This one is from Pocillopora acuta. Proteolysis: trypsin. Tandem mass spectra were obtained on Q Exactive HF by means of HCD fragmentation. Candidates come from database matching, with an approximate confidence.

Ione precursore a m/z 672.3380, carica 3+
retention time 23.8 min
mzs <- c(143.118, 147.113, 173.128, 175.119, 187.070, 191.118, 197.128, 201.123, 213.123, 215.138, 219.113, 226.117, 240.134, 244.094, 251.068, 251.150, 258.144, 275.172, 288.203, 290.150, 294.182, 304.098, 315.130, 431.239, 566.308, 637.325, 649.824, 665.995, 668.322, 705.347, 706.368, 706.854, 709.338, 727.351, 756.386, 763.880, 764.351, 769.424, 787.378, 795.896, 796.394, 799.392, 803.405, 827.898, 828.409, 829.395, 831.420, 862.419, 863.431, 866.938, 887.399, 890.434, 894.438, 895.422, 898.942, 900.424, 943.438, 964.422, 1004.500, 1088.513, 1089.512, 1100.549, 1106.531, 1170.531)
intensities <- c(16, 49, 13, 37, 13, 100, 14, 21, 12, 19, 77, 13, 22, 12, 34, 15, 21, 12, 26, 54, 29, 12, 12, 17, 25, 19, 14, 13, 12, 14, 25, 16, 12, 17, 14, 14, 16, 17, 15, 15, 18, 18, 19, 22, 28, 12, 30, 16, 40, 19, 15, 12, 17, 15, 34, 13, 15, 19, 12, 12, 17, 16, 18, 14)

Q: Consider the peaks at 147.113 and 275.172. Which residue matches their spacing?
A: Between the peaks lies a gap of 128.059, matching glutamine (Q), for which the residue mass is 128.059.

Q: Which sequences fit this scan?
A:
1) AFAAGADIKEM[+15.9949]QNLTYQK (almost certain)

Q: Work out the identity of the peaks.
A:
147.11 y1 +K
275.17 y2 +Q
1170.53 y9
649.82 y10 2+ +K
706.37 y11 2+ +I
763.88 y12 2+ +D
799.39 y13 2+ +A
827.90 y14 2+ +G
863.43 y15 2+ +A
898.94 y16 2+ +A
219.11 b2 +AF
290.15 b3 +A
258.14 y2-NH3
890.43 y16-NH3 2+
828.41 b9-NH3
862.42 b16-NH3 2+
191.12 a2
187.07 internal AD
197.13 internal LT-H2O
215.14 internal LT
244.09 internal GAD
315.13 internal AGAD

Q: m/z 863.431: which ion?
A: Peak at m/z 863.431, assigned y15 2+: the last 15 residues (AGADIKEMQNLTYQK), charge 2+.

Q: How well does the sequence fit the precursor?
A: Theory gives m/z 672.3349; the error is then +4.6 ppm.

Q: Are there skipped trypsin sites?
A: 1 skipped, after K9.